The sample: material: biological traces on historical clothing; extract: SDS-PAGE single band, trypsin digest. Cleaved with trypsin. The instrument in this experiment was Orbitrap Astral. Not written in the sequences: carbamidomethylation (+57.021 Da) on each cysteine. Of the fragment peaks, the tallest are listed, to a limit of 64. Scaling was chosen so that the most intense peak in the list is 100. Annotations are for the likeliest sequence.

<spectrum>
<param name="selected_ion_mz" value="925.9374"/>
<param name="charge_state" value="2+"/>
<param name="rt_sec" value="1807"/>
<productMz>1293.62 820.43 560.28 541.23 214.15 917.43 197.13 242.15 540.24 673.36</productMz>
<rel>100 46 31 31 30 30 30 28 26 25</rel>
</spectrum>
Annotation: 560.28 [y5], 673.36 [y6], 820.43 [y7], 1293.62 [y11], 242.15 [b2], 540.24 [b5-H2O], 214.15 [a2]
Proposed peptide: QLNSDPFNDFLAANER [90%]
Modified residues: none
Formula: C80H119N23O28
Theoretical neutral mass: 1849.8595 Da
Mass error: +0.4 ppm
Matched intensity: 76%
Backbone bonds with an ion: 5 of 15
Order taken from the database: Q1-L2, N3-D5, P6-D9, A12-R16